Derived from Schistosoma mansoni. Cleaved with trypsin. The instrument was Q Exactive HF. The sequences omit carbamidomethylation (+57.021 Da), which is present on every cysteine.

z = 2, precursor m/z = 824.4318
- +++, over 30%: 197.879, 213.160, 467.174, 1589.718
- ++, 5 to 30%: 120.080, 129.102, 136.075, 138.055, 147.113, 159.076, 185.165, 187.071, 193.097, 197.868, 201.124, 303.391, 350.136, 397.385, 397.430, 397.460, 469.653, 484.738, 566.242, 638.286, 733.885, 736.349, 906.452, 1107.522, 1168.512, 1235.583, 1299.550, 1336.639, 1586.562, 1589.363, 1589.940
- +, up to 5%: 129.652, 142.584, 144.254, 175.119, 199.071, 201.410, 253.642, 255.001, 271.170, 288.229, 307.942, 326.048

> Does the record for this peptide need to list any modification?
Modifications to report: none.

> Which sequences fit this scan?
VLVTGANSGIGLVCCK
Confidence: 99%
Could also be: -

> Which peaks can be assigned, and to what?
129.102  y1-H2O
147.113  y1
185.165  a2
213.160  b2
467.174  y3
566.242  y4
736.349  y6
906.452  y8
1107.522  y10
1235.583  y12
1336.639  y13

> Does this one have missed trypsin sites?
Missed sites: 0.